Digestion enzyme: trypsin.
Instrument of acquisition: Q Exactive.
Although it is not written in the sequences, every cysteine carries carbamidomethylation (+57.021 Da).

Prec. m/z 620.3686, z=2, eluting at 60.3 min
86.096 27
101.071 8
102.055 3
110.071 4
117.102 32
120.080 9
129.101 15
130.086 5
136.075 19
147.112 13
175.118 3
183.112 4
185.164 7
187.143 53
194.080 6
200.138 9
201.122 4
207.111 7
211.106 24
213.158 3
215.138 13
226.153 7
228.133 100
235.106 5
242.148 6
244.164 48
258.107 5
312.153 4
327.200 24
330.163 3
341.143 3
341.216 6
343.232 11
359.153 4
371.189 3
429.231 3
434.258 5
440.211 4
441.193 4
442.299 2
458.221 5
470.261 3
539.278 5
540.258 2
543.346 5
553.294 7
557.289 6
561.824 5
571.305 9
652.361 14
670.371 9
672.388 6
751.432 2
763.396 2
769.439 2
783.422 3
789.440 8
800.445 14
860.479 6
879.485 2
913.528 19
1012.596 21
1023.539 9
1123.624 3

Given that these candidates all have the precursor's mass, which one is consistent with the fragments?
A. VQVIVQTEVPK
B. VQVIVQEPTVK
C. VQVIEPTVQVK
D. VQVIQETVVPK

D, peptide VQVIQETVVPK. Ion matches (b and y): 8 for A, 6 for B, 6 for C and 11 for D.

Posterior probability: 0.99
Ion assignments:
m/z 147.11: y1
m/z 244.16: y2
m/z 343.23: y3
m/z 442.30: y4
m/z 543.35: y5
m/z 672.39: y6
m/z 800.45: y7
m/z 913.53: y8
m/z 1012.60: y9
m/z 228.13: b2
m/z 327.20: b3
m/z 129.10: y1-H2O
m/z 130.09: y1-NH3
m/z 226.15: y2-H2O
m/z 783.42: y7-NH3
m/z 1123.62: y10-NH3
m/z 561.82: y10-H2O 2+
m/z 211.11: b2-NH3
m/z 879.49: b8-H2O
m/z 200.14: a2
m/z 183.11: int. TV-H2O
m/z 185.16: int. VI-CO
m/z 201.12: int. TV
m/z 213.16: int. VI
m/z 242.15: int. IQ
m/z 258.11: int. QE
m/z 312.15: int. ETV-H2O
m/z 330.16: int. ETV
m/z 341.14: int. QET-H2O
m/z 341.22: int. QVI
m/z 359.15: int. QET
m/z 371.19: int. IQE
m/z 429.23: int. ETVV
m/z 458.22: int. QETV
m/z 470.26: int. VIQE
m/z 86.10: imm. L/I
m/z 101.07: imm. Q
m/z 102.06: imm. E
Probable co-eluting peptide: TIYAGNALSTVK, charge 2, m/z 619.34; its peaks: b2 215.14, y4 434.26, y8 789.44, y9 860.48, y10 1023.54